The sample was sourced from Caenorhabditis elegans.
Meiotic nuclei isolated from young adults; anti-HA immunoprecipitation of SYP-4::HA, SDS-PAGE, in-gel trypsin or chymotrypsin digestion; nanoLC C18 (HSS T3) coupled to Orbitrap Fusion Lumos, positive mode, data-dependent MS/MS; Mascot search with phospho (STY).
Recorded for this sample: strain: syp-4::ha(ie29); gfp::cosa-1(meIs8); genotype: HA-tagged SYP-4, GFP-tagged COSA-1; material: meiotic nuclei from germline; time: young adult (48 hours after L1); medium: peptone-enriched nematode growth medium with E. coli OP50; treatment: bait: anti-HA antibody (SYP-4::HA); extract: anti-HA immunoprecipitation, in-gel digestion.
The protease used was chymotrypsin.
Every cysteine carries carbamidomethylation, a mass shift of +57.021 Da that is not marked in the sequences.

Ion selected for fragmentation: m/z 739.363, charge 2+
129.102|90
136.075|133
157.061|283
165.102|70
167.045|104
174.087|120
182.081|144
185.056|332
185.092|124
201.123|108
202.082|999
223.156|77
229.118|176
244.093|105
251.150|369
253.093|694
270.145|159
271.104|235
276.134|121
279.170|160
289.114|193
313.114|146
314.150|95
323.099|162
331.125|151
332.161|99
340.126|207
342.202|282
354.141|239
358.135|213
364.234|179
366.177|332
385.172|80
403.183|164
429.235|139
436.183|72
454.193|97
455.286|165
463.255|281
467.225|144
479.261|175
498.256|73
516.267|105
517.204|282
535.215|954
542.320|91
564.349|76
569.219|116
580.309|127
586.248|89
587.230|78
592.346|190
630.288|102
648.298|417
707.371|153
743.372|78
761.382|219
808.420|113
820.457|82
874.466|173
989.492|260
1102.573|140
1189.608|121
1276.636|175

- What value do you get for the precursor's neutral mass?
  1476.711 Da, which is the difference m/z − 1.00728 multiplied by 2.

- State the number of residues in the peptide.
  The peptide has 13 residues.

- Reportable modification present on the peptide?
  No, nothing to report.

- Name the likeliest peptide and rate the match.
  SNSSLDIILHDTY
Assignment confidence: 99%

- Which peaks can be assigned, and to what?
  136.075 immonium Y; 174.087 a2+; 182.081 y1+; 185.056 b2-NH3+; 201.123 internal SL; 202.082 b2+; 223.156 internal LH-CO; 229.118 internal LD; 251.150 internal LH; 253.093 internal HD; 271.104 b3-H2O+; 289.114 b3+; 342.202 internal LDI; 354.141 internal HDT; 358.135 b4-H2O+; 364.234 internal ILH; 366.177 internal LHD; 403.183 internal SSLD; 429.235 internal SLDI; 455.286 internal LDII; 467.225 internal LHDT; 479.261 internal ILHD; 517.204 y4-H2O+; 535.215 y4+; 586.248 b6-H2O+; 587.230 b6-NH3+; 630.288 y5-H2O+; 648.298 y5+; 743.372 y6-H2O+; 761.382 y6+; 874.466 y7+; 989.492 y8+; 1102.573 y9+; 1189.608 y10+; 1276.636 y11+